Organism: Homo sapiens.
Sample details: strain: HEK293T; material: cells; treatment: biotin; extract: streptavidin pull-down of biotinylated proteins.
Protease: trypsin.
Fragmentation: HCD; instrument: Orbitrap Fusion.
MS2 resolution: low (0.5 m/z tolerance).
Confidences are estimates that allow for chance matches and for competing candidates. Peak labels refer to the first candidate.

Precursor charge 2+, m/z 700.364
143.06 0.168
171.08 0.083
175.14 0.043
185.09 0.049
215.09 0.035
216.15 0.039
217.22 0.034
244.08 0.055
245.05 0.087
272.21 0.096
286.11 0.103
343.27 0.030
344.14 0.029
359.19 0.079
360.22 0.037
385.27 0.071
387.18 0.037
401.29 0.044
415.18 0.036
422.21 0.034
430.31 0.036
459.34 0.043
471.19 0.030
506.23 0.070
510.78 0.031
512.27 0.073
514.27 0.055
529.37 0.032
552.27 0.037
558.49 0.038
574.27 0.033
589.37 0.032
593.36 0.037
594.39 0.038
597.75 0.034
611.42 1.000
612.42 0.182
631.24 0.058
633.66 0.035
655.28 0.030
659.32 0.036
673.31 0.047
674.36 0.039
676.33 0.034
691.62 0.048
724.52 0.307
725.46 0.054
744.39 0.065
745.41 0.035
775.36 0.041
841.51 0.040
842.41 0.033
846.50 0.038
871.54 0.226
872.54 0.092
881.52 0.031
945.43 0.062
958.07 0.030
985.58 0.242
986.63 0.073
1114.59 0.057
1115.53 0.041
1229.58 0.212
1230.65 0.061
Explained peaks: 175.14 = y1; 272.21 = y2; 385.27 = y3; 514.27 = y4; 611.42 = y5; 724.52 = y6; 871.54 = y7; 985.58 = y8; 1114.59 = y9; 1229.58 = y10; 171.08 = b2; 286.11 = b3; 415.18 = b4; 529.37 = b5; 676.33 = b6; 593.36 = y5-H2O; 594.39 = y5-NH3; 512.27 = b5-NH3; 659.32 = b6-NH3; 143.06 = a2; 387.18 = a4; 612.42 = y5 iso1; 725.46 = y6 iso1; 872.54 = y7 iso1; 986.63 = y8 iso1; 1115.53 = y9 iso1; 1230.65 = y10 iso1
First choice: AVDENFLPELPR, probability 0.99
Modifications: none
Formula: C63H98N16O20
Cleavage: one end was not made by the enzyme